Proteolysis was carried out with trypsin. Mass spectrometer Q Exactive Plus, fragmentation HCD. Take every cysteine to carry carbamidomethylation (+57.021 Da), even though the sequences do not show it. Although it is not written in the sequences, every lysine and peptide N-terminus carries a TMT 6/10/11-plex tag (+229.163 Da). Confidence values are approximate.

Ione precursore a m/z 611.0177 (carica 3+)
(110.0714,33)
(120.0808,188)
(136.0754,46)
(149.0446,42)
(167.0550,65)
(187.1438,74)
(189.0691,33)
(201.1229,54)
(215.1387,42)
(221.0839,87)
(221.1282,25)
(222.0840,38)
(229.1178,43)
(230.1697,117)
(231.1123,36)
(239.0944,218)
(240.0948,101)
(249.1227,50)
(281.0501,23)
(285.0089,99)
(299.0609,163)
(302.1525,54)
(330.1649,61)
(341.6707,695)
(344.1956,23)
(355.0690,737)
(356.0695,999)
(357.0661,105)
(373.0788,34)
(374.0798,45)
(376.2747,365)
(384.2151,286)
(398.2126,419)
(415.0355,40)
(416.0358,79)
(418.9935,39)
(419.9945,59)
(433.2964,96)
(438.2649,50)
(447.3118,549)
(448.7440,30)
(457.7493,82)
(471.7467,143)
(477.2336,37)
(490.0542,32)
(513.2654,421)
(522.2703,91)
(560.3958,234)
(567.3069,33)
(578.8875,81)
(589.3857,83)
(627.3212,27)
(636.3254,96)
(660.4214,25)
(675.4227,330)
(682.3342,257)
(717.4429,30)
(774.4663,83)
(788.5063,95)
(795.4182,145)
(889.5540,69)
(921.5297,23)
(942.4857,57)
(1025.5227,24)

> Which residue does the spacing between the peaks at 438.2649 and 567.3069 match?
The gap is 129.0420, which matches glutamate (E), residue mass 129.0426.

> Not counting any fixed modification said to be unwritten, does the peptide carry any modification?
No modifications to list.

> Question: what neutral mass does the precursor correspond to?
With 1.00728 as the proton mass, (m/z − 1.00728) × 3 = 1830.031 Da.

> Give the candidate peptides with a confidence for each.
AHEDIFTLDLAK
Estimated probability: 99%

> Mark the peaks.
b4++ at 341.6707, y2+ at 447.3118, b7-H2O++ at 513.2654, b5++ at 398.2126, y1+ at 376.2747, y4+ at 675.4227, b4+ at 682.3342, y3+ at 560.3958, Imm-F at 120.0808, b5+ at 795.4182, b6++ at 471.7467, whole tag at 230.1697, b9++ at 636.3254, y5+ at 788.5063, b7++ at 522.2703, internal-TL-CO at 187.1438, y6+ at 889.5540, internal-TLD at 330.1649, b6+ at 942.4857, internal-DI-CO at 201.1229, internal-FT at 249.1227, b2+ at 438.2649, internal-DI at 229.1178, internal-TL at 215.1387, internal-DIFT at 477.2336, internal-FT-H2O at 231.1123, Imm-H at 110.0714, b3+ at 567.3069, b9-H2O++ at 627.3212, internal-FT-CO at 221.1282, b7-H2O+ at 1025.5227

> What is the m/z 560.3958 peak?
The peak at m/z 560.3958 comes from y3+, that is, the last 3 residues (LAK), charge 1+.